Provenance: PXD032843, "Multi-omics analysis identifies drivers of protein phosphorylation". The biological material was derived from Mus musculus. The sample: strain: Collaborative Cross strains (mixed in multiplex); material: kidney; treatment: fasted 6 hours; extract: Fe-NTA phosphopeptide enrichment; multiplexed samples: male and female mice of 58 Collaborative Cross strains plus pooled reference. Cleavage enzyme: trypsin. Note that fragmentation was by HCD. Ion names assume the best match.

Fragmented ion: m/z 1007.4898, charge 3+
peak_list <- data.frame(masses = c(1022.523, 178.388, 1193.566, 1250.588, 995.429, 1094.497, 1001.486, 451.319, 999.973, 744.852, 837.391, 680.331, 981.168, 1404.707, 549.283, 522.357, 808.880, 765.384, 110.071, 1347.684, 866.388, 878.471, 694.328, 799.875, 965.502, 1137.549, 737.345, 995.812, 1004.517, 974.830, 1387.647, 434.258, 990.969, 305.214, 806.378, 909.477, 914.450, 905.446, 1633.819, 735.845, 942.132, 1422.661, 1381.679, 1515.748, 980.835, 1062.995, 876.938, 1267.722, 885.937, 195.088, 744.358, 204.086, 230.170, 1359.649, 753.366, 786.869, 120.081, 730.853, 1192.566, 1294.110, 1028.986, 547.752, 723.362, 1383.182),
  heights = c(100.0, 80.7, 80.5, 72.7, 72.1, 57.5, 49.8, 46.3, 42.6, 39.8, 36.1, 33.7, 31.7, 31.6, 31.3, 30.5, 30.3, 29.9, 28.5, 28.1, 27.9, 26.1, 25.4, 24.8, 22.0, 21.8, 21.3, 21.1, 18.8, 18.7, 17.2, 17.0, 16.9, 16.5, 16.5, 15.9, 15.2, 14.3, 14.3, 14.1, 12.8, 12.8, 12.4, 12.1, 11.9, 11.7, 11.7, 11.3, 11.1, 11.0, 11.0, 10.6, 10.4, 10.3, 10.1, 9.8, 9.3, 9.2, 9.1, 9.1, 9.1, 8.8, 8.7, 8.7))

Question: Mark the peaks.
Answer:
451.319 → y1+
522.357 → y2+
765.384 → y3+
878.471 → y4+
965.502 → y5+
1022.523 → y6+
1137.549 → y7+
1347.684 → y9+
1404.707 → y10+
1633.819 → y12+
914.450 → y14++
1294.110 → y21++
434.258 → b1+
549.283 → b2+
737.345 → b4+
866.388 → b5+
995.429 → b6+
1094.497 → b7+
1193.566 → b8+
1250.588 → b9+
1387.647 → b10+
694.328 → b10++
744.852 → b11++
808.880 → b12++
837.391 → b13++
999.973 → b16++
1004.517 → y6-H2O+
1515.748 → y11-NH3+
905.446 → y14-H2O++
735.845 → b11-H2O++
799.875 → b12-H2O++
990.969 → b16-H2O++
1062.995 → b18-H2O++
1359.649 → a10+
974.830 → precursor-H3PO4+++
1001.486 → precursor-H2O+++
195.088 → internal GH
110.071 → Imm-H
305.214 → whole tag

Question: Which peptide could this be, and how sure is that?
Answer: [+304.2071]-EDGMEEVVGHTQGPLDGSLY[+79.9663]AK[+304.2071] (confidence 0.99)